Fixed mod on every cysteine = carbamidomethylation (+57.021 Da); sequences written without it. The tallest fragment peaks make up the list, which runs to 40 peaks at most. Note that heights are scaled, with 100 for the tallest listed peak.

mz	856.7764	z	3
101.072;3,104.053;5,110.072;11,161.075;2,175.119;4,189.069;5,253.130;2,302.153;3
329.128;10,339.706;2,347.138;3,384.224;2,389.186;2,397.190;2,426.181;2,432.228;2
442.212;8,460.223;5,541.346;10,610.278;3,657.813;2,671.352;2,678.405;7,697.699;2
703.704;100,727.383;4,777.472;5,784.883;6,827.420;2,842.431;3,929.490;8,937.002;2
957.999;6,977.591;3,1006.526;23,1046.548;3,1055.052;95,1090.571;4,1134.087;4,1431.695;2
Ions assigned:
y1 175.12
y5 541.35
y6 678.41
y6(2+) 339.71
y7 777.47
y9 977.59
y22(2+) 929.49
y23(2+) 958.00
y24(2+) 1006.53
y25(2+) 1055.05
y26(2+) 1090.57
y27(2+) 1134.09
b2 189.07
b3 302.15
b4 389.19
b5 460.22
y25-NH3(2+) 1046.55
b5-H2O 442.21
a2 161.08
a5 432.23
imm. Q 101.07
imm. M 104.05
imm. H 110.07
Shortlist: {"GMLSAPPGPGGGGGGAGGGAQSLVHPGLVR": 0.90}
Modifications: none
Monoisotopic mass: 2567.3027 Da
Precursor mass error: +1.8 ppm
Bonds covered: 12 of 29
Organism: Homo sapiens
Order taken from the database: G1-M2, P9-Q21, S22-L23, P26-V29

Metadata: Source species: Homo sapiens. Sample details: strain: U2OS; material: cells; method: Q Exactive HF; fraction: F6. The peptide ions were fragmented by HCD.